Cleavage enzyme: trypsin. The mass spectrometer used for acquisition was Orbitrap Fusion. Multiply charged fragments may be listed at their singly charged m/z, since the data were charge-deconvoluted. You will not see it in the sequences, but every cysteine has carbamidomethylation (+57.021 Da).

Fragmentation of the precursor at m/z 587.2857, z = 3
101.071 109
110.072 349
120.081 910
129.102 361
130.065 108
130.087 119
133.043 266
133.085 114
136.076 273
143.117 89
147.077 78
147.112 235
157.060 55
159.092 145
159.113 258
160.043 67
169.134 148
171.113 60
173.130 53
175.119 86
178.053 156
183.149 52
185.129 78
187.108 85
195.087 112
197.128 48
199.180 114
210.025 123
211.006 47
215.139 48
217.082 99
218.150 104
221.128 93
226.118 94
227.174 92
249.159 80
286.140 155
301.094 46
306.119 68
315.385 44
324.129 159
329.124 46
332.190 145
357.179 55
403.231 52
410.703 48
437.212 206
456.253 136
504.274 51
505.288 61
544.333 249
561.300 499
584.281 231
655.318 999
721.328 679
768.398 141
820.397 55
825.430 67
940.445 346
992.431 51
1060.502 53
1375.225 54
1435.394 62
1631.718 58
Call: HGEIFALGDVCGTANAK
Assignment confidence: 0.99
Modifications: only the fixed ones
Elemental formula: C75H118N22O25S
Calculated monoisotopic mass: 1758.8359 Da
Error: -0.4 ppm
Share of listed intensity explained: 66%
Backbone bonds with an ion: 15 of 16
Precursor neutral mass: 1758.835 Da
Stretches of unproven order: H1-G2
Identified fragments:
101.071 109 unassigned
110.072 349 imm. H
120.081 910 imm. F
129.102 361 y1-H2O
130.065 108 unassigned
130.087 119 y1-NH3
133.043 266 imm. C(cam)
133.085 114 unassigned
136.076 273 unassigned
143.117 89 int. LG-CO
147.077 78 unassigned
147.112 235 y1
157.060 55 unassigned
159.092 145 unassigned
159.113 258 unassigned
160.043 67 unassigned
169.134 148 unassigned
171.113 60 int. LG
173.130 53 unassigned
175.119 86 unassigned
178.053 156 unassigned
183.149 52 unassigned
185.129 78 int. AL
187.108 85 unassigned
195.087 112 b2
197.128 48 unassigned
199.180 114 unassigned
210.025 123 unassigned
211.006 47 unassigned
215.139 48 unassigned
217.082 99 unassigned
218.150 104 y2
221.128 93 unassigned
226.118 94 unassigned
227.174 92 unassigned
249.159 80 unassigned
286.140 155 int. LGD
301.094 46 unassigned
306.119 68 b3-H2O
315.385 44 unassigned
324.129 159 b3
329.124 46 unassigned
332.190 145 y3
357.179 55 int. ALGD
403.231 52 y4
410.703 48 y8^2+
437.212 206 b4
456.253 136 unassigned
504.274 51 y5
505.288 61 unassigned
544.333 249 unassigned
561.300 499 y6
584.281 231 b5
655.318 999 b6
721.328 679 y7
768.398 141 b7
820.397 55 y8
825.430 67 b8
940.445 346 b9
992.431 51 y10
1060.502 53 unassigned
1375.225 54 unassigned
1435.394 62 unassigned
1631.718 58 unassigned